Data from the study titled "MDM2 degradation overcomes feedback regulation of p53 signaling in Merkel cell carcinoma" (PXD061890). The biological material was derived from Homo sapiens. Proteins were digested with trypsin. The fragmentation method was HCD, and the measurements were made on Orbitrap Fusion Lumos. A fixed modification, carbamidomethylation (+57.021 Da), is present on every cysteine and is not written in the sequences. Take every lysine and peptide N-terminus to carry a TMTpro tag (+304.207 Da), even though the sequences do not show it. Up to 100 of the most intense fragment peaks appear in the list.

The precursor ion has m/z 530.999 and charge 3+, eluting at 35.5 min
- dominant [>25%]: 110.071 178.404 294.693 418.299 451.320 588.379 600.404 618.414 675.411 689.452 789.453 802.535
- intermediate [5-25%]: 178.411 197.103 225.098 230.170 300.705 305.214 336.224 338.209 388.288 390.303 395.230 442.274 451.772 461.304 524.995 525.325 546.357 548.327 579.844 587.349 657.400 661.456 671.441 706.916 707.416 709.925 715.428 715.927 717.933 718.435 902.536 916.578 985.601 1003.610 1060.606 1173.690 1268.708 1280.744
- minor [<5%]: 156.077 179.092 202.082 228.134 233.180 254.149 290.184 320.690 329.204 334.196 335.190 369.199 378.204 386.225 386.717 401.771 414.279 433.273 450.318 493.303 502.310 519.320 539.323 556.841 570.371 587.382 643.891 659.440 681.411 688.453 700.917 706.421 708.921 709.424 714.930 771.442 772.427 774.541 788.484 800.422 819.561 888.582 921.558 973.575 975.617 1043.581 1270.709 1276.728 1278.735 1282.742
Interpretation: LLSALNSHK
Certainty: almost certain
Could also be: none found
PTMs: only the fixed ones
Explained intensity: 70%
Cleavages seen: 8 of 8
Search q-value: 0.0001
Protein's organism: Homo sapiens
Measured neutral mass: 1589.975 Da
Residues the ladder does not order: none
Interpreted peaks: immonium H (110.071), internal-SH-28 (197.103), internal-NS (202.082), internal-SH (225.098), internal-LN (228.134), y2(2+) (294.693), whole tag (305.214), y3-18(2+) (329.204), y3(2+) (338.209), y4-18(2+) (386.225), y4-17(2+) (386.717), a1 (390.303), y4(2+) (395.230), b1 (418.299), y1 (451.320), y5(2+) (451.772), prec-18(3+) (524.995), prec-17(3+) (525.325), y2-18 (570.371), y8(2+) (587.349), y2 (588.379), b3-18 (600.404), b3 (618.414), y3-18 (657.400), a4 (661.456), b4-18 (671.441), y3 (675.411), b4 (689.452), y4-18 (771.442), y4-17 (772.427), a5 (774.541), y4 (789.453), b5 (802.535), a6 (888.582), y5 (902.536), b6 (916.578), y6 (973.575), a7 (975.617), b7-18 (985.601), b7 (1003.610), y7-17 (1043.581), y7 (1060.606), y8 (1173.690)